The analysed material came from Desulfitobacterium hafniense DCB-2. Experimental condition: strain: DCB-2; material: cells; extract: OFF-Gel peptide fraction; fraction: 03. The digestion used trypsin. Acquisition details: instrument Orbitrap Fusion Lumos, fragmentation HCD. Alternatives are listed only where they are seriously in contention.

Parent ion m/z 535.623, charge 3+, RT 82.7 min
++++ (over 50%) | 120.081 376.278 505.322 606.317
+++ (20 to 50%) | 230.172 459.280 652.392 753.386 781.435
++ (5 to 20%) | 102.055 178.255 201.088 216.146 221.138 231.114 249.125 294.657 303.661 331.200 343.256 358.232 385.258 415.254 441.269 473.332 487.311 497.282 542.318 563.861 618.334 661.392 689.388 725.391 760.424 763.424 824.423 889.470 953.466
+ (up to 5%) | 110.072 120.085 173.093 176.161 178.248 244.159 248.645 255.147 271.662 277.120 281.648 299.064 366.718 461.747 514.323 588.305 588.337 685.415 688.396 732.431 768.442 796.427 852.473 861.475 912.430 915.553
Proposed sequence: [+229.1629]-QTM[+15.9949]FAEFEK[+229.1629], 99%
Bond coverage: 8 of 8 | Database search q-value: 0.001 | Source protein: Oligopeptidase F (Dhaf_3050, B8G012) | Taxon: Desulfitobacterium hafniense
Matched peaks: Imm-E = 102.055 | Imm-F = 120.081 | internal AE-CO = 173.093 | internal AE = 201.088 | whole tag = 230.172 | y2-H2O^2+ = 244.159 | internal EF-CO = 249.125 | internal EF = 277.120 | b1 = 358.232 | y1 = 376.278 | b2-H2O = 441.269 | b2 = 459.280 | y2-H2O = 487.311 | y2 = 505.322 | b3-CH4SO = 542.318 | b3-H2O = 588.305 | b3 = 606.317 | y3 = 652.392 | b4-CH4SO = 689.388 | a4 = 725.391 | b4 = 753.386 | b5-CH4SO = 760.424 | y4-H2O = 763.424 | y4 = 781.435 | a5 = 796.427 | b5 = 824.423 | y5 = 852.473 | b6-CH4SO = 889.470 | b6 = 953.466